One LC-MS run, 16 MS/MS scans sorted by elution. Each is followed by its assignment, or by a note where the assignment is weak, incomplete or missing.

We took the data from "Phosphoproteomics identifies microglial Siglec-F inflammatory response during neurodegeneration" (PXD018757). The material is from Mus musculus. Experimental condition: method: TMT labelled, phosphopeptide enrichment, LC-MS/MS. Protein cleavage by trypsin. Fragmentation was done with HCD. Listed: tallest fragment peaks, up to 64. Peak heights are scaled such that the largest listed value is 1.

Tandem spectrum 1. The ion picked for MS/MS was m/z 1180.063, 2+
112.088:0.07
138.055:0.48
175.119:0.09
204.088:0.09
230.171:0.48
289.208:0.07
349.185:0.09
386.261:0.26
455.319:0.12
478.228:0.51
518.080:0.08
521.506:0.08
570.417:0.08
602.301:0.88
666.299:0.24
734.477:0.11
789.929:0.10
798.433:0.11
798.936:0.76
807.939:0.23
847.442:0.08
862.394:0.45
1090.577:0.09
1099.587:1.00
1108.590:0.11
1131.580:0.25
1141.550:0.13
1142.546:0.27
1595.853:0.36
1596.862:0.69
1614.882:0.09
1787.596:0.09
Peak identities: imm R-NH3 112.088, y1 175.119, whole tag 230.171, a1 289.208, y3 349.185, y4 478.228, b4-CH4SO 602.301, b4 666.299, y13-H3PO4²⁺ 798.433, y8 862.394, y11-H3PO4 1141.550, y13-H3PO4 1595.853, y13-H3PO4 isotope 1596.862
Putative peptide: [+229.1629]-SM[+15.9949]SDPK[+229.1629]PLS[+79.9663]PTADESSR
Match probability: 90%
Other possibilities: none
Intensity explained: 49%
Species: Mus musculus
Order not shown by the fragments: S1-D4, P5-S9, P10-D13

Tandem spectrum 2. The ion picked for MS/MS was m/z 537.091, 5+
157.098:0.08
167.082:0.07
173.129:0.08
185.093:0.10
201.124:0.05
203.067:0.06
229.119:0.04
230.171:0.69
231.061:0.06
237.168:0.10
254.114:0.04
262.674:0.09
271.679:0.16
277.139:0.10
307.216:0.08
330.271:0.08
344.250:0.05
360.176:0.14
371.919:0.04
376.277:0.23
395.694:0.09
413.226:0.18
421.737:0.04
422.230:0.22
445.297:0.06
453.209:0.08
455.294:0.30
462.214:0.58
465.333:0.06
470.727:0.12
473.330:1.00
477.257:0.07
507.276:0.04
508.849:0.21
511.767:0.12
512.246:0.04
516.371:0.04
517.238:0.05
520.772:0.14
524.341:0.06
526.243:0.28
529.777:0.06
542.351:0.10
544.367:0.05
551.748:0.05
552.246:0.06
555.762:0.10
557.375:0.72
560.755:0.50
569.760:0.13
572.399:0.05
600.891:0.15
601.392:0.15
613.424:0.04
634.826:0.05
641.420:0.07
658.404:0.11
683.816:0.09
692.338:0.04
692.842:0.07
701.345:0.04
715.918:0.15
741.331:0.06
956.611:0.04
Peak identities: PS-CO internal 157.098, PS-H2O internal 167.082, SL-CO internal 173.129, PS internal 185.093, SL internal 201.124, DS internal 203.067, LD internal 229.119, whole tag 230.171, DD internal 231.061, y2²⁺ 237.168, b2²⁺ 277.139, b4-H2O²⁺ 360.176, y6³⁺ 371.919, y1 376.277, b5-H2O²⁺ 395.694, b6-H3PO4²⁺ 413.226, SK[+229.1629] internal 445.297, b6-H2O²⁺ 453.209, b2-H3PO4 455.294, b6²⁺ 462.214, y4²⁺ 465.333, y2 473.330, b7-H3PO4²⁺ 477.257, y5²⁺ 508.849, b7-H2O²⁺ 517.238, b8-H3PO4²⁺ 520.772, PSK[+229.1629]-H2O internal 524.341, b7²⁺ 526.243, PSK[+229.1629] internal 542.351, SK[+229.1629]V internal 544.367, y6²⁺ 557.375, b8-H2O²⁺ 560.755, b8²⁺ 569.760, y3 572.399, y7²⁺ 600.891, y7²⁺ isotope 601.392, b10-H3PO4²⁺ 634.826, PSK[+229.1629]V internal 641.420, y8²⁺ 658.404, b10²⁺ 683.816, b11-H3PO4²⁺ 692.338, y9²⁺ 715.918, b11²⁺ 741.331
Putative peptide: [+229.1629]-RS[+79.9663]PSADQSLDDSPSK[+229.1629]VPK[+229.1629]
Match probability: 95%
Other possibilities: none
Intensity explained: 82%
Species: Mus musculus
Order not shown by the fragments: R1-S2, P3-D6

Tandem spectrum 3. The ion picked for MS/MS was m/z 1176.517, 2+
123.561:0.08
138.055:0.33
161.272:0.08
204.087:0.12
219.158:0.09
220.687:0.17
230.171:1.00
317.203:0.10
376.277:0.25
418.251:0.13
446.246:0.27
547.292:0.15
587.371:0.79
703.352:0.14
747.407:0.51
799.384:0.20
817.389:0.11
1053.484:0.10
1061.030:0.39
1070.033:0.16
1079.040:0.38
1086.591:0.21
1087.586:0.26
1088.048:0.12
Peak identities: whole tag 230.171, b1 317.203, y1 376.277, a2 418.251, b2 446.246, b3 547.292, y3 587.371, b5-H3PO4 703.352, y4 747.407, b6-H3PO4 817.389, y7 1086.591, y7 isotope 1087.586
Putative peptide: [+229.1629]-SETSS[+79.9663]NPSS[+79.9663]PEIC[+57.0215]PNK[+229.1629]
Match probability: 50%
Other possibilities: [+229.1629]-SETS[+79.9663]SNPSS[+79.9663]PEIC[+57.0215]PNK[+229.1629] (20%); [+229.1629]-SETSSNPS[+79.9663]S[+79.9663]PEIC[+57.0215]PNK[+229.1629] (15%); [+229.1629]-SETSS[+79.9663]NPS[+79.9663]SPEIC[+57.0215]PNK[+229.1629] (10%)
Same sequence; the site is what is uncertain.
Species: Mus musculus

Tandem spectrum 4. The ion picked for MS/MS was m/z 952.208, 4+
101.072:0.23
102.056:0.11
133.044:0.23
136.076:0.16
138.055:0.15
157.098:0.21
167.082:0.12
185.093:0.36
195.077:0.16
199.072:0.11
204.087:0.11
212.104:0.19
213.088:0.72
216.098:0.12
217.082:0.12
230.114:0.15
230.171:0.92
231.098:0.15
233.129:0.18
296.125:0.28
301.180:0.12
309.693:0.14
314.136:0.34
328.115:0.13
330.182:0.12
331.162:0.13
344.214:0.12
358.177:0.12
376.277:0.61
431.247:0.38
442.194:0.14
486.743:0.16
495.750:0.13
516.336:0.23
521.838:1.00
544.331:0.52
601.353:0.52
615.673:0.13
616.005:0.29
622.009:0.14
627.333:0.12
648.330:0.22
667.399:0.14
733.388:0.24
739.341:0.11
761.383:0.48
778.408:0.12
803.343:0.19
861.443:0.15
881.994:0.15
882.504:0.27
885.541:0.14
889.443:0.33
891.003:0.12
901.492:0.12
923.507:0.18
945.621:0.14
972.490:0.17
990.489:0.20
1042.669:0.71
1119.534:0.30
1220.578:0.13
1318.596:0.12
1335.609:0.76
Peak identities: imm Q 101.072, imm E 102.056, imm C(cam) 133.044, imm Y 136.076, SP-CO internal 157.098, SP-H2O internal 167.082, SP internal 185.093, TD-H2O internal 199.072, QT-H2O internal 212.104, DP internal 213.088, TD internal 217.082, QT internal 230.114, whole tag 230.171, TE internal 231.098, TDP-H2O internal 296.125, TDP internal 314.136, DPD internal 328.115, b2 344.214, PPY internal 358.177, y1 376.277, b3 431.247, PDTQ internal 442.194, a4 516.336, y5²⁺ 521.838, b4 544.331, b5 601.353, PPK[+229.1629]D internal 667.399, a6 733.388, b6 761.383, a7 861.443, b7 889.443, y4 945.621, b8 990.489, y5 1042.669, b9 1119.534, b10 1220.578, b11 1335.609
Putative peptide: [+229.1629]-GGSLGC[+57.0215]QTETDPDTQS[+79.9663]PPYM[+15.9949]GATSPPK[+229.1629]DK[+229.1629]
Match probability: 50%
Other possibilities: [+229.1629]-GGSLGC[+57.0215]QTETDPDTQSPPYM[+15.9949]GATS[+79.9663]PPK[+229.1629]DK[+229.1629] (20%); [+229.1629]-GGSLGC[+57.0215]QTETDPDT[+79.9663]QSPPYM[+15.9949]GATSPPK[+229.1629]DK[+229.1629] (5%); [+229.1629]-GGSLGC[+57.0215]QTETDPDTQSPPYM[+15.9949]GAT[+79.9663]SPPK[+229.1629]DK[+229.1629] (5%); anything else (20%)
Same sequence; the site is what is uncertain.
Species: Mus musculus

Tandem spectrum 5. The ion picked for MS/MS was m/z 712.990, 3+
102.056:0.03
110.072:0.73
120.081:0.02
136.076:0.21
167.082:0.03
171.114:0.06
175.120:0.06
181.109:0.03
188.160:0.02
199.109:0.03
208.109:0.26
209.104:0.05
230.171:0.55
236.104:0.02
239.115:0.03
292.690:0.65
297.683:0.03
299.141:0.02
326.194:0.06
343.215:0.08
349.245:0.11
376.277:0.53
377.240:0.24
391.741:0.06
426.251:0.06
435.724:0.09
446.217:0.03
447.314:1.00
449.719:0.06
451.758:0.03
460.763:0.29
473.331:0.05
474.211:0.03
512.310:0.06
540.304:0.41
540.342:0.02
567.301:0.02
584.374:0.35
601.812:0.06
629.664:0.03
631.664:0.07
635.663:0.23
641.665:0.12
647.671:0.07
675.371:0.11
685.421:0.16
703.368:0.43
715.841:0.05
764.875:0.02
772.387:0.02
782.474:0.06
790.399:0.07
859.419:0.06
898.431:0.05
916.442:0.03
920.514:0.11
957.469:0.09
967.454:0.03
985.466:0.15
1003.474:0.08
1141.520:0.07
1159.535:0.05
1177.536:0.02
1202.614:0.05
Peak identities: imm H 110.072, imm F 120.081, imm Y 136.076, PT-CO internal 171.114, HA-CO internal 181.109, PT internal 199.109, HA internal 209.104, whole tag 230.171, TH internal 239.115, y3²⁺ 292.690, y4²⁺ 343.215, a1 349.245, y1 376.277, b1 377.240, y5²⁺ 391.741, y6-H3PO4²⁺ 426.251, y2 447.314, a2 512.310, b2 540.304, y3 584.374, a3 675.371, y4 685.421, b3 703.368, b4-H2O 772.387, y5 782.474, b4 790.399, b5-H2O 859.419, b6-H2O 916.442, b7-H2O 1003.474
Putative peptide: [+229.1629]-FYYSSGSS[+79.9663]S[+79.9663]PTHAK[+229.1629]
Match probability: 35%
Other possibilities: [+229.1629]-FYYSS[+79.9663]GSSS[+79.9663]PTHAK[+229.1629] (35%); [+229.1629]-FYYSSGS[+79.9663]SS[+79.9663]PTHAK[+229.1629] (25%)
Same sequence; the site is what is uncertain.
Species: Mus musculus

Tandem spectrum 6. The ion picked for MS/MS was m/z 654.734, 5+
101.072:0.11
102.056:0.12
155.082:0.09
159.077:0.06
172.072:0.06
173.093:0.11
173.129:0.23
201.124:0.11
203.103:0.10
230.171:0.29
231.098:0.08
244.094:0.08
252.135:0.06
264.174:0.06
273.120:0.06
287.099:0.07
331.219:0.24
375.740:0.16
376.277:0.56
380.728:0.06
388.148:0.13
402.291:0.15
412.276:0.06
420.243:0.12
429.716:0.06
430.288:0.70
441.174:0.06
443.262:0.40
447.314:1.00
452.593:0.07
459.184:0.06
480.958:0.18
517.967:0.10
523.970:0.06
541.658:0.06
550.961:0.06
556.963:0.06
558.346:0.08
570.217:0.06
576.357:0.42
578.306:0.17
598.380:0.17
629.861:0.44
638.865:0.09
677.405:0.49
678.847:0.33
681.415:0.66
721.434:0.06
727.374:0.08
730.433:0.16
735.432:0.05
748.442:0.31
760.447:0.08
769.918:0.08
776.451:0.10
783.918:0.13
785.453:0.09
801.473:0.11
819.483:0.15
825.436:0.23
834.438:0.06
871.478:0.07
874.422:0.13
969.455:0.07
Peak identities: imm Q 101.072, imm E 102.056, AT-H2O internal 155.082, TG internal 159.077, GN internal 172.072, AT internal 173.093, TV-CO internal 173.129, TV internal 201.124, TE-CO internal 203.103, whole tag 230.171, TE internal 231.098, DQ internal 244.094, TGN internal 273.120, GND internal 287.099, b1 331.219, y1 376.277, TGND internal 388.148, a2 402.291, b2-H2O 412.276, b2 430.288, y2 447.314, y3-H2O 558.346, y3 576.357, b4 598.380, y4 677.405, b11-H3PO4²⁺ 678.847, b5-H3PO4 681.415, b12-H3PO4²⁺ 727.374, y5-H2O 730.433, y5 748.442, b13-H3PO4²⁺ 783.918, y6-H2O 801.473, y6 819.483, b14-H3PO4²⁺ 834.438, b14-H2O²⁺ 874.422
Putative peptide: [+229.1629]-TVPAT[+79.9663]PPRTGS[+79.9663]PLTVATGNDQAATEAK[+229.1629]
Match probability: 85%
Other possibilities: [+229.1629]-TVPAT[+79.9663]PPRT[+79.9663]GSPLTVATGNDQAATEAK[+229.1629] (10%)
Same sequence; the site is what is uncertain.
Intensity explained: 71%
Species: Mus musculus
Order not shown by the fragments: P3-A4, T5-Q21

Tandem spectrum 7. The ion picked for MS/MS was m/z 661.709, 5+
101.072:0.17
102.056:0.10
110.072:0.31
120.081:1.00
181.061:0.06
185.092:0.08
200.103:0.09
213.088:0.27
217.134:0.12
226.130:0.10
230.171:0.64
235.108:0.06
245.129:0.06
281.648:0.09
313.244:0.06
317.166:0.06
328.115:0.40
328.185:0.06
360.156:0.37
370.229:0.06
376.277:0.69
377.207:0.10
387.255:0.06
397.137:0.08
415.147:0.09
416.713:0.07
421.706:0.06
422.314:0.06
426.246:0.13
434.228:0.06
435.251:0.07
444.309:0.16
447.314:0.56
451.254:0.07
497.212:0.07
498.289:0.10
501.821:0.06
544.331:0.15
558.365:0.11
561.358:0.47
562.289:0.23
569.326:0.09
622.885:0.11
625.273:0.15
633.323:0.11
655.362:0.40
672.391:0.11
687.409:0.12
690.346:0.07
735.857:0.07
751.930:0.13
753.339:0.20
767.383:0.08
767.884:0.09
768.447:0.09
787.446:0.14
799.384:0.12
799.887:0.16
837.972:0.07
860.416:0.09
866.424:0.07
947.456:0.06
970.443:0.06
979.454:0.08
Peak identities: imm Q 101.072, imm H 110.072, imm F 120.081, PD-CO internal 185.092, QA internal 200.103, PD internal 213.088, PF-CO internal 217.134, whole tag 230.171, PF internal 245.129, PDD internal 328.115, PFD internal 360.156, b2-CH4SO 370.229, y1 376.277, b1 377.207, PDDS internal 415.147, b2 434.228, y2 447.314, b3-CH4SO 498.289, y3-NH3 544.331, y3 561.358, b3 562.289, b4-CH4SO 569.326, b4 633.323, y4-NH3 672.391, b5 690.346, b14-H3PO4²⁺ 799.384, b14-H3PO4²⁺ isotope 799.887, b7-H3PO4 860.416, b16²⁺ 970.443
Putative peptide: [+229.1629]-M[+15.9949]GQAGS[+79.9663]TISNSHAQPFDFPDDSQNAK[+229.1629]
Match probability: 55%
Other possibilities: [+229.1629]-M[+15.9949]GQAGST[+79.9663]ISNSHAQPFDFPDDSQNAK[+229.1629] (15%); [+229.1629]-M[+15.9949]GQAGSTIS[+79.9663]NSHAQPFDFPDDSQNAK[+229.1629] (10%); [+229.1629]-M[+15.9949]GQAGSTISNS[+79.9663]HAQPFDFPDDSQNAK[+229.1629] (10%)
Same sequence; the site is what is uncertain.
Species: Mus musculus

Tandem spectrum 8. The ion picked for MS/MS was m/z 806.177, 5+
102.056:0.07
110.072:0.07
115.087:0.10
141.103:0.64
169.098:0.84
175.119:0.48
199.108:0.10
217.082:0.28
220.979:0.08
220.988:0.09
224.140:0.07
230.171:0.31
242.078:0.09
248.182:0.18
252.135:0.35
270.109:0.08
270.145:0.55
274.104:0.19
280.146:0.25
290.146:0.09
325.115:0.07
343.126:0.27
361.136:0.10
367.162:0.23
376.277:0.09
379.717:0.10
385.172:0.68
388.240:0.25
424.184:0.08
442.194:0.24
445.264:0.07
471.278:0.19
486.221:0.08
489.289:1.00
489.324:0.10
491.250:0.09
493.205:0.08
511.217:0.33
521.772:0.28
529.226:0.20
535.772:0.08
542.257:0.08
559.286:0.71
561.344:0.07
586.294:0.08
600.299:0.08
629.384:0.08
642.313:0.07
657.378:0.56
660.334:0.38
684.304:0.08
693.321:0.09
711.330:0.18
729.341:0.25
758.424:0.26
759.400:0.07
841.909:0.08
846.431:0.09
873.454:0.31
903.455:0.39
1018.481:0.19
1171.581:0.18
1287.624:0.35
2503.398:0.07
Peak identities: PA-CO internal 141.103, PA internal 169.098, y1 175.119, TP internal 199.108, TD internal 217.082, whole tag 230.171, ATP-H2O internal 252.135, ATP internal 270.145, TDG internal 274.104, y5²⁺ 280.146, y2 290.146, TDGS internal 361.136, PATD internal 385.172, b2 388.240, PATDG internal 442.194, b3-H2O 471.278, b3 489.289, PATDGS internal 529.226, y5-NH3 542.257, y5 559.286, a5 629.384, b5 657.378, y6 660.334, b6 758.424, y7 759.400, y8 846.431, b7 873.454, y9 903.455, y10 1018.481, b11-H3PO4 1171.581, y13 1287.624
Putative peptide: [+229.1629]-SATPATDGS[+79.9663]ATPATDGSVTPATDGSITPATDGSVTPATDR
Match probability: 75%
Other possibilities: [+229.1629]-SATPATDGSAT[+79.9663]PATDGSVTPATDGSITPATDGSVTPATDR (15%)
Same sequence; the site is what is uncertain.
Species: Mus musculus

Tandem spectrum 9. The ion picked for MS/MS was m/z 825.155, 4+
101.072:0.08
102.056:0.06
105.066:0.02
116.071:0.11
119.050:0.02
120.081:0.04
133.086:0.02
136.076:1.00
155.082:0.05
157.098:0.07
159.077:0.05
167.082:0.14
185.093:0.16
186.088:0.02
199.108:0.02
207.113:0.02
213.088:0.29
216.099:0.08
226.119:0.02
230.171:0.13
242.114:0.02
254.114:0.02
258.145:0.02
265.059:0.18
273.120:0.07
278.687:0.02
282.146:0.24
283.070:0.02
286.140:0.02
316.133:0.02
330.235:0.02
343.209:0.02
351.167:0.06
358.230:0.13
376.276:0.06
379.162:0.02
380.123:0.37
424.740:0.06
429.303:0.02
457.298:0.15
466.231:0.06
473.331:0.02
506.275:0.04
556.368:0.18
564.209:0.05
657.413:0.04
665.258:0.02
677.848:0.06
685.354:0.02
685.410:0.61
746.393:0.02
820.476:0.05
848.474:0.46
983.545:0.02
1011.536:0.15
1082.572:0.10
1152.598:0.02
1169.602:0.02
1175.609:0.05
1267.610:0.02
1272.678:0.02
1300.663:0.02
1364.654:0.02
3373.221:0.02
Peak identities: imm Q 101.072, imm E 102.056, y1 116.071, imm Y 136.076, PG internal 155.082, AS internal 159.077, y2-H3PO4 185.093, QG internal 186.088, TP internal 199.108, SQ internal 216.099, PGA internal 226.119, whole tag 230.171, SPG internal 242.114, GIS internal 258.145, y2-H2O 265.059, SQG internal 273.120, y3-H3PO4 282.146, y2 283.070, PST internal 286.140, PAM[+15.9949] internal 316.133, a1 330.235, b1 358.230, y3 380.123, a2 429.303, b2 457.298, y5-H3PO4 466.231, b3 556.368, y5 564.209, a4 657.413, y6 665.258, b4 685.410, a5 820.476, b5 848.474, a6 983.545, b6 1011.536, b7 1082.572, b8 1169.602
Putative peptide: [+229.1629]-QVVEYYASQGISPGAPRPSTPAM[+15.9949]TPSPS[+79.9663]P
Match probability: 90%
Other possibilities: none
Intensity explained: 80%
Species: Mus musculus
Order not shown by the fragments: Q9-M23, P25-S26

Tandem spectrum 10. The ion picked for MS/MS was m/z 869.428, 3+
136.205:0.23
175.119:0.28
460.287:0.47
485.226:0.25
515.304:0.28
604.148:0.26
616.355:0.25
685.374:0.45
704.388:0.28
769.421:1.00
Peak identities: y1 175.119, y4 460.287, b3 515.304, b4 616.355, b5-H3PO4 685.374, y7 769.421
Putative peptide: [+229.1629]-DVATS[+79.9663]PISPTENNTTPPDALTR
Match probability: 70%
Other possibilities: [+229.1629]-DVATSPIS[+79.9663]PTENNTTPPDALTR (10%); anything else (20%)
Same sequence; the site is what is uncertain.

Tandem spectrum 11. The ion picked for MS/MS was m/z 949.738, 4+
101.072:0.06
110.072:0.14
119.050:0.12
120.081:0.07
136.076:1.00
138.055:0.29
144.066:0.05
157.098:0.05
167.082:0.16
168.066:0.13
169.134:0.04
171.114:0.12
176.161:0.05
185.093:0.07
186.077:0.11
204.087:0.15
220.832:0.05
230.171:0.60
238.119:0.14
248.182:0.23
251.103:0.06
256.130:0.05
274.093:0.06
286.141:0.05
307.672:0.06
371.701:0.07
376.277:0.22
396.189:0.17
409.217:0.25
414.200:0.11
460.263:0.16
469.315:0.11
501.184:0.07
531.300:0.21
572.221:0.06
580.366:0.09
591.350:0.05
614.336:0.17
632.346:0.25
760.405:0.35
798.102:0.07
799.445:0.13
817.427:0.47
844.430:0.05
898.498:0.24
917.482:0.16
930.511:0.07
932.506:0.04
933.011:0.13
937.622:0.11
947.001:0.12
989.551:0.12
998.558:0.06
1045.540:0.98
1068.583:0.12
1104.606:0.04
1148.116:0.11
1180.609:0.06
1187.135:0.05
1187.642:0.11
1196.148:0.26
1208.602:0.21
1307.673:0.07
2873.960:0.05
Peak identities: imm Q 101.072, imm F 120.081, imm Y 136.076, PS-CO internal 157.098, PS-H2O internal 167.082, GL internal 171.114, PS internal 185.093, whole tag 230.171, PSA-H2O internal 238.119, PSA internal 256.130, GLD internal 286.141, y1 376.277, QGLD internal 414.200, b2 460.263, y4²⁺ 469.315, b3 531.300, y3 580.366, y6²⁺ 591.350, b4-H2O 614.336, b4 632.346, b5 760.405, y10²⁺ 799.445, b6 817.427, y12²⁺ 898.498, b7 930.511, y13-H3PO4²⁺ 933.011, y4 937.622, y14-H3PO4²⁺ 989.551, b8 1045.540, y16-H3PO4²⁺ 1068.583, a9 1180.609, y19-H3PO4²⁺ 1196.148, b9 1208.602, b10 1307.673
Putative peptide: [+229.1629]-TEATQGLDYVPSAGTIS[+79.9663]PTSSLEEDK[+229.1629]GFK[+229.1629]
Match probability: 98%
Other possibilities: none
Intensity explained: 70%
Species: Mus musculus
Order not shown by the fragments: T1-E2, P11-S17, P18-T19, S20-E23, E24-D25, G27-F28

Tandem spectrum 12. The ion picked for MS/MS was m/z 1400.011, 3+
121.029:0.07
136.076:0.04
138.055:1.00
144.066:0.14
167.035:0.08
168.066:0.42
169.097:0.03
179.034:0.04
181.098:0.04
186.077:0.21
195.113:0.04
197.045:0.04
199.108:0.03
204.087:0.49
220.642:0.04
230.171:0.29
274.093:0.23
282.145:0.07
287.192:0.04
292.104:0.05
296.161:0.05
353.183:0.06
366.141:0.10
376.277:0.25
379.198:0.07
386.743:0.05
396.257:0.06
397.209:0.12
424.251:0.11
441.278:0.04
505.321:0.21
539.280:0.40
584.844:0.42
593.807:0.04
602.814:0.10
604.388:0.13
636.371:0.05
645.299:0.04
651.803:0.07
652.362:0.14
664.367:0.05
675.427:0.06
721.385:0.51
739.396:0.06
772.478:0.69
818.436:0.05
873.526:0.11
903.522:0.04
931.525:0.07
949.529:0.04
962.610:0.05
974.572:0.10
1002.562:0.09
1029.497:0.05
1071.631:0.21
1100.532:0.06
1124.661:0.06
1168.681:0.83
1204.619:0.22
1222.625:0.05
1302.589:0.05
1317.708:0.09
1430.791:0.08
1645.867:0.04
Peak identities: imm Y 136.076, PA internal 169.097, PT-H2O internal 181.098, PP internal 195.113, PT internal 199.108, whole tag 230.171, b1 287.192, PPT internal 296.161, y1 376.277, y5²⁺ 386.743, a2 396.257, PPTT internal 397.209, b2 424.251, y2 505.321, b3 539.280, y9²⁺ 584.844, b10-H3PO4²⁺ 602.814, y3 604.388, b10²⁺ 651.803, b4 652.362, y4 675.427, b5-H3PO4 721.385, y5 772.478, b6-H3PO4 818.436, y6 873.526, b7-H3PO4 931.525, y7 974.572, b8-H3PO4 1002.562, b7 1029.497, y8 1071.631, b8 1100.532, y9 1168.681, b10-H3PO4 1204.619, b10 1302.589, b11-H3PO4 1317.708, b12-H3PO4 1430.791, b14-H3PO4 1645.867
Putative peptide: [+229.1629]-GHDLS[+79.9663]PLASDILTNTSGSM[+15.9949]DEGDDYLPPTTPAVEK[+229.1629]
Match probability: 98%
Other possibilities: none
Intensity explained: 62%
Species: Mus musculus
Order not shown by the fragments: S5-L7, S9-D10, I11-L26

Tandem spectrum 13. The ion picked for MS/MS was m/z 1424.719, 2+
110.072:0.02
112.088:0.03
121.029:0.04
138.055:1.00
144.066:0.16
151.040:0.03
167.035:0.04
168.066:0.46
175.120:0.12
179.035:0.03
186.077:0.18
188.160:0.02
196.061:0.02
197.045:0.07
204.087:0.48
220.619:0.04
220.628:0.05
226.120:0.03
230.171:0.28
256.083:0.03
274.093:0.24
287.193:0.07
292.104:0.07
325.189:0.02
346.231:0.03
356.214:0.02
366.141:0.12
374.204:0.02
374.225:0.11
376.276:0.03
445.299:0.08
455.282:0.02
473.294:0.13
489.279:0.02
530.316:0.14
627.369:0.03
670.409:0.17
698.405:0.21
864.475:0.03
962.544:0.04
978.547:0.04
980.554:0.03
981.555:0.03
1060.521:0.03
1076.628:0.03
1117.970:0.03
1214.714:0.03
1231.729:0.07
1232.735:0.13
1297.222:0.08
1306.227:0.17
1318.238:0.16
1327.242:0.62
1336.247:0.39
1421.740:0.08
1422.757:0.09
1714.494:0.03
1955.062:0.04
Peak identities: imm R-NH3 112.088, y1 175.120, whole tag 230.171, b1 287.193, a2 346.231, b2-H2O 356.214, b2 374.225, a3 445.299, b3-H2O 455.282, b3 473.294, y4 489.279, b4 530.316, b5 627.369, a6 670.409, b6 698.405, b8-H2O 864.475, y9-H3PO4 962.544, y9 1060.521, y11-H3PO4 1231.729
Putative peptide: [+229.1629]-GSVGPAPSLS[+79.9663]ELDLRPPS[+79.9663]PINLSR
Match probability: 60%
Other possibilities: [+229.1629]-GSVGPAPS[+79.9663]LSELDLRPPS[+79.9663]PINLSR (25%); anything else (15%)
Same sequence; the site is what is uncertain.
Species: Mus musculus

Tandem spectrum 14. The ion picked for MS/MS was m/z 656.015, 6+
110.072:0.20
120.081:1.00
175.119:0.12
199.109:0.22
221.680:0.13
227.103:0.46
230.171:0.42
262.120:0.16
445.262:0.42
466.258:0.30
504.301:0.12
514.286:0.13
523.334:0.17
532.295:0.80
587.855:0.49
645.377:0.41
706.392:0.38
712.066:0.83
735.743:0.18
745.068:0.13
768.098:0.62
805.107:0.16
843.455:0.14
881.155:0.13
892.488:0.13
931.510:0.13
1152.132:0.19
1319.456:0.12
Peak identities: imm F 120.081, y1 175.119, PE-CO internal 199.109, PE internal 227.103, whole tag 230.171, FN internal 262.120, b2 445.262, a3 504.301, b3-H2O 514.286, y7²⁺ 523.334, b3 532.295, y8²⁺ 587.855, b4 645.377, y14-H3PO4²⁺ 892.488, b7 931.510
Putative peptide: [+229.1629]-SQSLTNAFNLPEPAPPRPSLS[+79.9663]QDEVK[+229.1629]AETIR
Match probability: 45%
Other possibilities: [+229.1629]-SQSLTNAFNLPEPAPPRPS[+79.9663]LSQDEVK[+229.1629]AETIR (45%)
Same sequence; the site is what is uncertain.
Species: Mus musculus

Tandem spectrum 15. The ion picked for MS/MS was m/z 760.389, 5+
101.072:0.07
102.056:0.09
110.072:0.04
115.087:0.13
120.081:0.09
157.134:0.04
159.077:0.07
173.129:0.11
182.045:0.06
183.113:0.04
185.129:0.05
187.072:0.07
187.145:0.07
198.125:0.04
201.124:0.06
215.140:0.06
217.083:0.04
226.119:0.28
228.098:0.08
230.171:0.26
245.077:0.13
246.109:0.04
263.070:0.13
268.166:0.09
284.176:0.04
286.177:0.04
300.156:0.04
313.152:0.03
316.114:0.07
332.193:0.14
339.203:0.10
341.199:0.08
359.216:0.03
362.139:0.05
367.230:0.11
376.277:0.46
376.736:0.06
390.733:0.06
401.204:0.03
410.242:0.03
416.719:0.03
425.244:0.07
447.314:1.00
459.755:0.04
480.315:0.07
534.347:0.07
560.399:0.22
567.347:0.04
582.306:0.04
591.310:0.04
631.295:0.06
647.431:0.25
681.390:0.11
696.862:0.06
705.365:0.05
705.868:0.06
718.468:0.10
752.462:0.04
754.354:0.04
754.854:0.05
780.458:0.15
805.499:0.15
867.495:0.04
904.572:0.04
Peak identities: imm Q 101.072, imm E 102.056, imm H 110.072, LA-CO internal 157.134, TG internal 159.077, LS-CO internal 173.129, LS-H2O internal 183.113, LA internal 185.129, AD internal 187.072, TL-CO internal 187.145, PQ-CO internal 198.125, LS internal 201.124, TL internal 215.140, DE-CO internal 217.083, PQ internal 226.119, TGS-H2O internal 228.098, whole tag 230.171, DE internal 245.077, TGS internal 246.109, DM[+15.9949] internal 263.070, LAT-H2O internal 268.166, b3²⁺ 284.176, LAT internal 286.177, LAD internal 300.156, SPQ internal 313.152, ADE internal 316.114, b4-H2O²⁺ 332.193, PQL internal 339.203, b4²⁺ 341.199, DM[+15.9949]V internal 362.139, b1 367.230, y1 376.277, b5²⁺ 390.733, TLAD internal 401.204, PQLA internal 410.242, b6-H2O²⁺ 425.244, y2 447.314, b2 480.315, y3 560.399, b3 567.347, b10-H3PO4²⁺ 591.310, b10-H2O²⁺ 631.295, y4 647.431, b4 681.390, b12-H3PO4²⁺ 705.365, b12-H3PO4²⁺ isotope 705.868, y5 718.468, a5 752.462, b12²⁺ 754.354, b12²⁺ isotope 754.854, b5 780.458, y6 805.499, b6 867.495, y7 904.572
Putative peptide: [+229.1629]-HLSNVSS[+79.9663]TGSIDM[+15.9949]VDSPQLATLADEVSASLAK[+229.1629]
Match probability: 25%
Other possibilities: [+229.1629]-HLSNVS[+79.9663]STGSIDM[+15.9949]VDSPQLATLADEVSASLAK[+229.1629] (25%); [+229.1629]-HLSNVSSTGS[+79.9663]IDM[+15.9949]VDSPQLATLADEVSASLAK[+229.1629] (20%); [+229.1629]-HLSNVSST[+79.9663]GSIDM[+15.9949]VDSPQLATLADEVSASLAK[+229.1629] (15%)
Same sequence; the site is what is uncertain.
Species: Mus musculus

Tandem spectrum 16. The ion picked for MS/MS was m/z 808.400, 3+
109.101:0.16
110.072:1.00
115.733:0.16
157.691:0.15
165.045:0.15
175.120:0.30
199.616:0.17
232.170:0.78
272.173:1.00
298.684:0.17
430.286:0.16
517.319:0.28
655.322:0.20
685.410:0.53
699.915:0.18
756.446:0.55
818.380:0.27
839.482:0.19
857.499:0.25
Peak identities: imm H 110.072, y1 175.120, y2 272.173, b2 430.286, b3 517.319, y6-H3PO4 655.322, b5 685.410, b6 756.446, y7-H3PO4 818.380, b7-H2O 839.482, b7 857.499
Putative peptide: [+229.1629]-SLSPAATVTAELHYEQGS[+79.9663]PR
Match probability: 90%
Other possibilities: none
Intensity explained: 71%
Species: Mus musculus
Order not shown by the fragments: S1-L2, P4-A5, V8-S18